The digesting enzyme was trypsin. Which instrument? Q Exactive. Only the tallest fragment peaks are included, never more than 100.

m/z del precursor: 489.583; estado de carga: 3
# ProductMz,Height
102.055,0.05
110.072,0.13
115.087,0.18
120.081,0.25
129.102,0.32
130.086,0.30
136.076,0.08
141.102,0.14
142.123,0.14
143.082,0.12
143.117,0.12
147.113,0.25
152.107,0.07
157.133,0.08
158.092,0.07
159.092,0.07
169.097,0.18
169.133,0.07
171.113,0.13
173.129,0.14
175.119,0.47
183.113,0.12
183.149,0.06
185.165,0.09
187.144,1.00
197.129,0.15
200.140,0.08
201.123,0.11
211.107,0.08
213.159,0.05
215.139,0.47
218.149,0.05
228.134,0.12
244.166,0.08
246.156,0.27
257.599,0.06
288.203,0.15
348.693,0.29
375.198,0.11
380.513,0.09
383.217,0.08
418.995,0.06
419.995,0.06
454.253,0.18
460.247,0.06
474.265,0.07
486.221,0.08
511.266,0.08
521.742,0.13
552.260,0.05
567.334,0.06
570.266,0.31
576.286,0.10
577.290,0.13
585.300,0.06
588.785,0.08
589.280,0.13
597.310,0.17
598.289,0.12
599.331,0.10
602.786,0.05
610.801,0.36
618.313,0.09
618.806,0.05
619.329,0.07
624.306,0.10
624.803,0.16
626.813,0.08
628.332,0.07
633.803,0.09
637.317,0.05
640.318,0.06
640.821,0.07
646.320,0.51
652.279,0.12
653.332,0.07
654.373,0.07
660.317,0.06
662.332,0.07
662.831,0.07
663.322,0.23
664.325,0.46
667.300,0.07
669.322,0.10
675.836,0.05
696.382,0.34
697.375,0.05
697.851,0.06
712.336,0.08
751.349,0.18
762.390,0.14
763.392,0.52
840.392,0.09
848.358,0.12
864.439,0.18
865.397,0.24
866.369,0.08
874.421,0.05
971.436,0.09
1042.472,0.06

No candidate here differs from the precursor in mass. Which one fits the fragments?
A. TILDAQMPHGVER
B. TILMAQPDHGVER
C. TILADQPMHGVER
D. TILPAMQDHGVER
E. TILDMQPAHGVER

Answer: D, TILPAMQDHGVER.

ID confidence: firm, 99%
Peak identities: 102.055 -> imm(E) | 110.072 -> imm(H) | 158.092 -> y1-NH3+ | 175.119 -> y1+ | 187.144 -> a2+ | 197.129 -> b2-H2O+ | 215.139 -> b2+ | 380.513 -> y10+++ | 460.247 -> y4+ | 486.221 -> y8++ | 521.742 -> y9++ | 570.266 -> y10++ | 597.310 -> y5+ | 626.813 -> y11++ | 712.336 -> y6+ | 840.392 -> y7+ | 971.436 -> y8+ | 1042.472 -> y9+